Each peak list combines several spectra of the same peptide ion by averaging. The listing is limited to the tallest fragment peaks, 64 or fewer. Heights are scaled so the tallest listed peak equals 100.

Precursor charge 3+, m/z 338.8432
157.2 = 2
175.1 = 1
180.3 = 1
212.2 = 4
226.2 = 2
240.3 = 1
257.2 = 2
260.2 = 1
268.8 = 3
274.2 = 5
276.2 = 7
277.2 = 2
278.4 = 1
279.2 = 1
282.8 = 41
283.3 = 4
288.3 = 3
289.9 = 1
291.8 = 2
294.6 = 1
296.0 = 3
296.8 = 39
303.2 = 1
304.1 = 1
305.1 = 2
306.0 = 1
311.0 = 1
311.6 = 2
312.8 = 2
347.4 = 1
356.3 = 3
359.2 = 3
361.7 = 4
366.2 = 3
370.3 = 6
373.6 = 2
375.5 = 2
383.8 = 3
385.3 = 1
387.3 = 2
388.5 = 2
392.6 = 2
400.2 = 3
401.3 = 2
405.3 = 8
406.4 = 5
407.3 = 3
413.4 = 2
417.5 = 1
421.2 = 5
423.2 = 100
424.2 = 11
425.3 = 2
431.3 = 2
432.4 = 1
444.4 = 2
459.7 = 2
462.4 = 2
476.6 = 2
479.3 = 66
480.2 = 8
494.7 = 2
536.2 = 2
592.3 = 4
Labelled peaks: 276.2 -> y2; 423.2 -> y3; 268.8 -> y4^2; 366.2 -> b3; 479.3 -> b4; 592.3 -> b5; 296.8 -> b5^2; 370.3 -> b6^2; 424.2 -> y3+i; 480.2 -> b4+i
Possible peptides:
* NHNLIM(+15.99)TR (0.98)
Elemental formula: C41H71N15O13S; Calculated mass: 1013.5076 Da; Matched intensity: 61%; Bond coverage: 4 of 7; Source protein: Bifunctional chorismate mutase/prephenate dehydratase (pheA, P0A9J8); Protein positions: 320-327; Taxon: Escherichia coli; Residues whose order the peaks leave open: N1-N3, T7-R8

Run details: Sampled organism(s): Escherichia coli. Fragmentation was done with CID. Fragment m/z values are accurate only to about 0.5.